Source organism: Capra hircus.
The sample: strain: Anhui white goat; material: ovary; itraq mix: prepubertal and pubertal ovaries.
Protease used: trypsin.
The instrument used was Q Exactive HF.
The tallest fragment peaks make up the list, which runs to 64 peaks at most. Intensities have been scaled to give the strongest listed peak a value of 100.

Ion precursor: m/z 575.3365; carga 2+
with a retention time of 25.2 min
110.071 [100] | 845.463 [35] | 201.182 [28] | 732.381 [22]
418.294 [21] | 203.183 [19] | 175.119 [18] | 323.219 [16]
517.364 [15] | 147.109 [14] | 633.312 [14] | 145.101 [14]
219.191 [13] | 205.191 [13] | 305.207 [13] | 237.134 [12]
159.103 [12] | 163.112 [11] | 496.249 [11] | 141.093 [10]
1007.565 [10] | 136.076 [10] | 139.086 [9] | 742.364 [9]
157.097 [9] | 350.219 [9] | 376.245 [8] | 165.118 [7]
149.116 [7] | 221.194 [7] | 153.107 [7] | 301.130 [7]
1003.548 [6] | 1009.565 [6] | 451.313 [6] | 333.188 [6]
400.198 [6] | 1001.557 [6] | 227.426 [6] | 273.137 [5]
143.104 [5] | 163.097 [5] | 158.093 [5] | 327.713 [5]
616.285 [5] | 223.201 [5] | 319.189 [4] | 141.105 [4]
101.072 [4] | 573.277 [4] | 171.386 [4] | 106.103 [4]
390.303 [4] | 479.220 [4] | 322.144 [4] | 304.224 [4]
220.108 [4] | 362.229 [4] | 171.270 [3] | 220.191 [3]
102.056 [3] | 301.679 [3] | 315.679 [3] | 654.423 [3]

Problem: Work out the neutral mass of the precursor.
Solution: 1148.658 Da, from (m/z − 1.00728) × 2.

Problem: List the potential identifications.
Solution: [iTRAQ8plex]-IVHYGTR (prob. 95%)

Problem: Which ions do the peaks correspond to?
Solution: 175.119 is y1; 333.188 is y3; 496.249 is y4; 633.312 is y5; 732.381 is y6; 418.294 is b1; 517.364 is b2; 654.423 is b3; 158.093 is y1-NH3; 479.220 is y4-NH3; 616.285 is y5-NH3; 390.303 is a1; 400.198 is internal-VHY; 110.071 is immonium H; 136.076 is immonium Y